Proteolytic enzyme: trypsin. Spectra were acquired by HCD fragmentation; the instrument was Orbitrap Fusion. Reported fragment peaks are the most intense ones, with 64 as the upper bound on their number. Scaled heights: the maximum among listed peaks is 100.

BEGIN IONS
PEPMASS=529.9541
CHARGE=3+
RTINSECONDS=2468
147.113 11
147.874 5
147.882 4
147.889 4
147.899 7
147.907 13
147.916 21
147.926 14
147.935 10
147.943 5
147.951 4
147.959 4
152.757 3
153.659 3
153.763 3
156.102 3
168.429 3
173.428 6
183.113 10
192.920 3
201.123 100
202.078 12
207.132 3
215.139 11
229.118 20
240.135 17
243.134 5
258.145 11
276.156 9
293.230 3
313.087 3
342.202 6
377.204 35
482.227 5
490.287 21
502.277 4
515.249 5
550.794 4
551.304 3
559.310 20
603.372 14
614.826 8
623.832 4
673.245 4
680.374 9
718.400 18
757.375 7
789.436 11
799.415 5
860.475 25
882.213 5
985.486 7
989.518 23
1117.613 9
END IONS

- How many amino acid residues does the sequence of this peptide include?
  Residue count: 14.

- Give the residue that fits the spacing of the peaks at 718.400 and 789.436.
  A residue mass of 71.037, that of alanine (A), matches the observed gap of 71.036.

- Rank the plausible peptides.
  * DLLEKEAADLITEK - 99%

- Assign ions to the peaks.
  a_2	201.123
y_3	377.204
y_8	860.475
y_9	989.518
y_4	490.287
b_2	229.118
y_10++	559.310
y_6	718.400
y_5	603.372
y_1	147.113
y_7	789.436
internal IT	215.139
y_2-H2O	258.145
y_10	1117.613
y_2	276.156
y_12++	680.374
y_11-H2O++	614.826
b_9	985.486
b_3	342.202
b_7	799.415
internal LE	243.134
y_11++	623.832
y_10-NH3++	550.794

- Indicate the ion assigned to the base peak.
  For m/z 201.123, the assignment is a_2: the first 2 residues (DL), charge 1+, minus CO.

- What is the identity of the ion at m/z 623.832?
  The identity of the m/z 623.832 peak is y_11++: the last 11 residues (EKEAADLITEK), charge 2+.

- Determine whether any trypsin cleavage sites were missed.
  Missed cleavages: 1; C-terminal to K5.